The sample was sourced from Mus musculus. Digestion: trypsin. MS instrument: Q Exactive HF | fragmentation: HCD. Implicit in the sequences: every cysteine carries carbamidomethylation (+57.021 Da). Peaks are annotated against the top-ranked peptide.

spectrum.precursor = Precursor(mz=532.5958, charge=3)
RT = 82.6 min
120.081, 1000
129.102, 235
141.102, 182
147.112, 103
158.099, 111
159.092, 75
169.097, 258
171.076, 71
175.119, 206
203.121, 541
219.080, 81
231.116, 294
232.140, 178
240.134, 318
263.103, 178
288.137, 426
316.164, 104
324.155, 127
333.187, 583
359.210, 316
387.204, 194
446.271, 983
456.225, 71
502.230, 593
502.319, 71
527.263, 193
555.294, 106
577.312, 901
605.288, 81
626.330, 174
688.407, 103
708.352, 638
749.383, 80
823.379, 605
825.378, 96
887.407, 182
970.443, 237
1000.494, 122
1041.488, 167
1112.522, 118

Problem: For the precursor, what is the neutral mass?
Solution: Evaluating 3 × (m/z − 1.00728) gives 1594.766 Da.

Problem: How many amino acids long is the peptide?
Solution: Length: 15 residues.

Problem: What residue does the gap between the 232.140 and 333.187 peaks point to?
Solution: The two peaks differ by 101.047; this matches threonine (T), residue mass 101.048.

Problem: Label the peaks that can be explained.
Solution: 120.081: immonium F; 141.102: int. PA-CO; 169.097: int. PA; 175.119: y1+; 203.121: a2+; 231.116: b2+; 232.140: y2+; 240.134: int. PAA; 263.103: int. FD; 288.137: b3+; 316.164: y3-NH3+; 333.187: y3+; 359.210: a4+; 387.204: b4+; 446.271: y4+; 502.230: int. PAAFD; 555.294: b6+; 577.312: y5+; 605.288: y11++; 626.330: b7+; 708.352: y6+; 823.379: y7+; 970.443: y8+; 1041.488: y9+; 1112.522: y10+

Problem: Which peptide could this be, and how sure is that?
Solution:
* MVGVPAAFDMMLTGR - confident

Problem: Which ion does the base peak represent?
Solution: Peak m/z 120.081 -> immonium F: the immonium ion of phenylalanine.

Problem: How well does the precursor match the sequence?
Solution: Referenced to the computed m/z of 532.5963, the error is -0.9 ppm.

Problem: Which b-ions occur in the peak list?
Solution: b2, b3, b4, b6 and b7.